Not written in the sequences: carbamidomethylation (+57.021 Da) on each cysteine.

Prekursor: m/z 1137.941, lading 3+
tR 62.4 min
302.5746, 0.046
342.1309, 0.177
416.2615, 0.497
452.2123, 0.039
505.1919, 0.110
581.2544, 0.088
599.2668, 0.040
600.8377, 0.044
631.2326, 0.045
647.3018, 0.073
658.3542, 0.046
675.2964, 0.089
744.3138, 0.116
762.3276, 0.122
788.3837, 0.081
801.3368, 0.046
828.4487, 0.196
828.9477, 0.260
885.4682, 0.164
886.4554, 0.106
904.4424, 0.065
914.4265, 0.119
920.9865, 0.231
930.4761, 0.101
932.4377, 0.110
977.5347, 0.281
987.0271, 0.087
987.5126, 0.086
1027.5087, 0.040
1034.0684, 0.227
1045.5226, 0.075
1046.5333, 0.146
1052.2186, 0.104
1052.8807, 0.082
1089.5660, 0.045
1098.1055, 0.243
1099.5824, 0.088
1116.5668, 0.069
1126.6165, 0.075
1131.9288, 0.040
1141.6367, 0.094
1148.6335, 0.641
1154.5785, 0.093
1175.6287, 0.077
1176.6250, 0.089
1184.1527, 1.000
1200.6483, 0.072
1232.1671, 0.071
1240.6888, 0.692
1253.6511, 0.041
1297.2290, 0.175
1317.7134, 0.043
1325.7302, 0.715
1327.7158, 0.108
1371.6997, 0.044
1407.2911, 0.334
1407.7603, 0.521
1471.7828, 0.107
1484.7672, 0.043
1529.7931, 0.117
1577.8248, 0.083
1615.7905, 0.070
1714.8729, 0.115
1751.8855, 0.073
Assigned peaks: 416.2615 -> y4, 1200.6483 -> y11, 600.8377 -> y11²⁺, 828.4487 -> y15²⁺, 885.4682 -> y16²⁺ +N, 920.9865 -> y17²⁺ +A, 977.5347 -> y18²⁺ +I, 1034.0684 -> y19²⁺ +I, 1098.1055 -> y20²⁺ +Q, 1148.6335 -> y21²⁺ +T, 1184.1527 -> y22²⁺ +A, 1240.6888 -> y23²⁺ +L, 1297.2290 -> y24²⁺ +L, 1325.7302 -> y25²⁺ +G, 1407.2911 -> y26²⁺ +Y, 1471.7828 -> y27²⁺ +E, 1577.8248 -> y29²⁺ +PD, 1052.2186 -> y29³⁺, 599.2668 -> b6, 762.3276 -> b7 +Y, 932.4377 -> b9 +GL, 1045.5226 -> b10 +L, 1116.5668 -> b11 +A, 1126.6165 -> y10-NH3, 1175.6287 -> y22-NH3²⁺, 1232.1671 -> y23-NH3²⁺, 452.2123 -> b5-H2O, 581.2544 -> b6-H2O, 744.3138 -> b7-H2O, 801.3368 -> b8-H2O, 914.4265 -> b9-H2O, 1027.5087 -> b10-H2O, 904.4424 -> a9, 1131.9288 -> precursor-H2O³⁺, 342.1309 -> int PDE, 505.1919 -> int PDEY, 675.2964 -> int PDEYGL, 828.9477 -> y15²⁺ M+1
Potential peptides: {"LGSPDEYGLLATQIIANPMLNGETIRLDGAIR": "99%"}
Modified residues: none | Formula: C149H247N41O48S | Calculated monoisotopic mass: 3410.7868 Da | Share of listed intensity explained: 75% | From protein: Oxidoreductase (FRAAL4779, Q0RGG7) | Position in protein: 218-249 | Taxon: Frankia alni

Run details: The sample under study is from Frankia alni. Sample details: strain: ACN14a. Proteolytic enzyme: trypsin. Tandem mass spectra were obtained on Q Exactive HF.